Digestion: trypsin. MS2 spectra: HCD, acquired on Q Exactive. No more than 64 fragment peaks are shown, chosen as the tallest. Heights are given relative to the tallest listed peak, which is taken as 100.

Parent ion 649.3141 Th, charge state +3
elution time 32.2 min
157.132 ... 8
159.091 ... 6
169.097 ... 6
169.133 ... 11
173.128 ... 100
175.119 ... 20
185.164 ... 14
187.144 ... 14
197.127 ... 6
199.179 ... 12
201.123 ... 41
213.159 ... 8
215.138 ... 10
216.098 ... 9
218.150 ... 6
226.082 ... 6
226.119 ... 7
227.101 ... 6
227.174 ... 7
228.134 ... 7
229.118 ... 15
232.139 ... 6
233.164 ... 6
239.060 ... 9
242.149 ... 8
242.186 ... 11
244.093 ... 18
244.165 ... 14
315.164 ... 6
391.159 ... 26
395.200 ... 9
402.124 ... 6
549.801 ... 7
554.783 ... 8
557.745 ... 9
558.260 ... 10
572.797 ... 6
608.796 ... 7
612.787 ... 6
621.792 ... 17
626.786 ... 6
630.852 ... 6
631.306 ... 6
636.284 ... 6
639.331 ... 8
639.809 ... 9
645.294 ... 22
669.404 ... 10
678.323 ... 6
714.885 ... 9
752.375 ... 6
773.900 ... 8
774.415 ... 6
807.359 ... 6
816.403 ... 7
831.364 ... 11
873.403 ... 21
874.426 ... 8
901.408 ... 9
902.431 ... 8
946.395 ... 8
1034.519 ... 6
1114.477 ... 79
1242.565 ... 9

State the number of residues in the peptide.
The peptide has 17 residues.

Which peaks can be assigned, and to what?
y1 +R at 175.12, y2 +G at 232.14, y3 +Y at 395.20, y4 +Y at 558.26, y5 +S at 645.29, y7 +GE at 831.36, y8 +D at 946.40, y10 +PA at 1114.48, y10++ at 557.75, y11 +K at 1242.57, y11++ at 621.79, y12++ +L at 678.32, y14++ +EF at 816.40, y15++ +N at 873.40, b2 +SI at 201.12, b3 +N at 315.16, y11-H2O++ at 612.79, a2 at 173.13, internal PA at 169.10, internal NE-CO at 216.10, internal NE-H2O at 226.08, internal IN at 228.13, internal LK at 242.19, internal NE at 244.09, internal NEF at 391.16

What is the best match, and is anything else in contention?
SINEFLKPADGESYYGR
Estimated confidence: 99%
Other candidates: none in contention

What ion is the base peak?
The ion a2 gives the peak at m/z 173.128; it corresponds to the first 2 residues (SI), charge 1+, minus CO.